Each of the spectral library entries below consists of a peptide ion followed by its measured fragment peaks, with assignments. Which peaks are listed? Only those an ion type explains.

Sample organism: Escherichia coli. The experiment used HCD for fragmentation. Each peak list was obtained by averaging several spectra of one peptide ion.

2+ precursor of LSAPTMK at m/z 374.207
84.082 16 imm. K-NH3
86.097 100 imm. L/I
104.053 19 imm. M
129.103 43 y1-H2O+
130.087 14 y1-NH3+
141.103 4 int AP-CO
147.113 29 y1+
159.077 3 int SA
169.098 3 int AP
171.113 4 int PT-CO
173.129 20 a2+
181.098 6 int PT-H2O
183.113 14 b2-H2O+
199.108 8 int PT
201.124 11 b2+
238.631 4 y4++
244.166 10 a3+
254.150 4 b3-H2O+
260.143 4 y2-H2O+
270.145 4 int APT
278.154 17 y2+
357.176 3 int SAPT
379.201 7 y3+
458.244 9 y4-H2O+
476.254 44 y4+
529.282 3 y5-H2O+
547.292 20 y5+
634.323 48 y6+
Chance of being right: 0.99

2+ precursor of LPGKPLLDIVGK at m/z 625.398
129.102 100 y1-H2O+
130.087 16 y1-NH3+
147.113 25 y1+
183.149 30 a2+
186.124 52 y2-H2O+
187.108 9 y2-NH3+
204.134 52 y2+
211.144 27 b2+
268.165 10 b3+
303.204 17 y3+
324.228 6 int PLL
396.261 22 b4+
416.287 15 y4+
439.255 25 int PLLD
491.818 6 y9++
531.314 7 y5+
552.340 18 b11++
568.856 46 y11++
644.399 7 y6+
651.409 11 int PLLDIV
834.510 12 b8+
854.535 93 y8+
947.594 7 b9+
1039.654 16 y10+
1046.666 5 b10+
Chance of being right: 0.99

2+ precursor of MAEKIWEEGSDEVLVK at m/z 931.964
102.055 15 imm. E
104.053 16 imm. M
129.102 100 y1-H2O+
130.086 18 y1-NH3+
147.112 25 y1+
159.091 13 imm. W
175.090 20 a2+
203.084 28 b2+
246.180 13 y2+
332.126 20 b3+
359.265 9 y3+
458.333 7 y4+
460.223 9 b4+
555.295 13 b5-H2O+
573.306 22 b5+
1290.619 8 y11+
Chance of being right: 0.99

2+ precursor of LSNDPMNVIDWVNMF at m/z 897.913
159.092 100 imm. W
166.087 15 y1+
201.125 17 b2+
279.117 48 y2-H2O+
297.127 42 y2+
343.145 26 int PMN
400.201 15 int WVN
401.186 14 int DWV
415.200 21 int IDW
430.194 40 b4+
658.286 13 b6+
755.294 15 b7-NH3+
772.329 13 b7+
854.377 25 b8-NH3+
871.400 41 b8+
967.450 13 b9-NH3+
984.482 15 b9+
1099.514 44 b10+
1285.591 17 b11+
Chance of being right: 0.99